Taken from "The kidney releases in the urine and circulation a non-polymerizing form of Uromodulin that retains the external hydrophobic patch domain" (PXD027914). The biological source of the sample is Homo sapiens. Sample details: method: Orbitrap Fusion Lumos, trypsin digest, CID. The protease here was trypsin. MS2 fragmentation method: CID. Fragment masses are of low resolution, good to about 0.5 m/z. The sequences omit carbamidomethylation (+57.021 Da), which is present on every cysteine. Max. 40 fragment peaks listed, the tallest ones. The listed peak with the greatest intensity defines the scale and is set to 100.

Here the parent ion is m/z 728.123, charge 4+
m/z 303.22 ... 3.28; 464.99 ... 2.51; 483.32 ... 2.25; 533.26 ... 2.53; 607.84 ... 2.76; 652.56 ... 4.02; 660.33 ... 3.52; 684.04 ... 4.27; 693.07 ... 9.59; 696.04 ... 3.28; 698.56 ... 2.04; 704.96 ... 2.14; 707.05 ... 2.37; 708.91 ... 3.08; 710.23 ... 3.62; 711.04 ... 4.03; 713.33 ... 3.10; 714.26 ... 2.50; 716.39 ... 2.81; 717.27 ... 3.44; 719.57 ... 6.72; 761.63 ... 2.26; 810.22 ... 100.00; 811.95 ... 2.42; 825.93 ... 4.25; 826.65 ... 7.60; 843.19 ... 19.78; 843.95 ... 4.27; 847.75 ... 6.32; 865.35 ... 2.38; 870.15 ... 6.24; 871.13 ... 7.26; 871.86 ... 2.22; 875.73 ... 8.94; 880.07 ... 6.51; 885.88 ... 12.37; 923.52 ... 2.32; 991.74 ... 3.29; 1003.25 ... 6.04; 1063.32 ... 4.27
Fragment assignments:
m/z 303.22: y3
m/z 483.32: b5
m/z 810.22: y22+++
m/z 843.19: y23+++
m/z 885.88: y24+++
m/z 991.74: b18++
Assignment: AALQVPEHTAFGTRYPLEPARDADAGR (0.90)
Modified residues: none | Chemical formula: C127H197N39O40 | Cleavages seen: 5 of 26 | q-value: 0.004 | Protein: Protocadherin-16 (DCHS1, Q96JQ0) | Position in protein: 148-174 | Order taken from the database: A1-L3, P6-E18, P19-D24, A25-R27